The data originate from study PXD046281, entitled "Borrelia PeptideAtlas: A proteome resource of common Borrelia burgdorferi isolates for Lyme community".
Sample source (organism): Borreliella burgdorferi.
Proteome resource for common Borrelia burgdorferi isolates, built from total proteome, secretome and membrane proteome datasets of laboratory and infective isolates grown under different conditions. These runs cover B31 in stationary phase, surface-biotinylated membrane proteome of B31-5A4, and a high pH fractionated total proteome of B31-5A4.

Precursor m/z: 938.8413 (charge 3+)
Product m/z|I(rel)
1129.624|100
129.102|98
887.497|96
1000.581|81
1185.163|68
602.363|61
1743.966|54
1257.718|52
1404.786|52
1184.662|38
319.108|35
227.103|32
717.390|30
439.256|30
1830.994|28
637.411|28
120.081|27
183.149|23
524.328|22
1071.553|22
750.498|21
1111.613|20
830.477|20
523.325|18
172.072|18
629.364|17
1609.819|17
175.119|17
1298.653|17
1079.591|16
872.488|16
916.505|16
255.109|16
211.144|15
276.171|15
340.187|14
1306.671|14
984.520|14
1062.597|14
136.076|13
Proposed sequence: NGM(+15.99)KPIIDVSPEIFKELGIDLSNLR, 99%
Chemical formula: C125H208N32O39S
Theoretical neutral mass: 2813.4997 Da
Mass error: +0.8 ppm
Matched intensity: 79%
Precursor neutral mass: 2813.502 Da
Peaks accounted for:
  1129.624 y10
  887.497 y8
  1000.581 y9
  1185.163 y21^2+ isotope
  602.363 y5
  1743.966 y15
  1257.718 y11
  1404.786 y12
  1184.662 y21^2+
  319.108 b3
  227.103 int. PE
  717.390 y6
  439.256 int. PIID
  1830.994 y16
  120.081 immonium F
  183.149 int. PI-CO
  1071.553 b10
  1111.613 y10-H2O
  830.477 y7
  172.072 b2
  629.364 y11^2+
  175.119 y1
  1079.591 y19^2+
  872.488 y15^2+
  255.109 b3-CH4SO
  211.144 int. PI
  276.171 int. FK
  340.187 int. PEI
  984.520 b9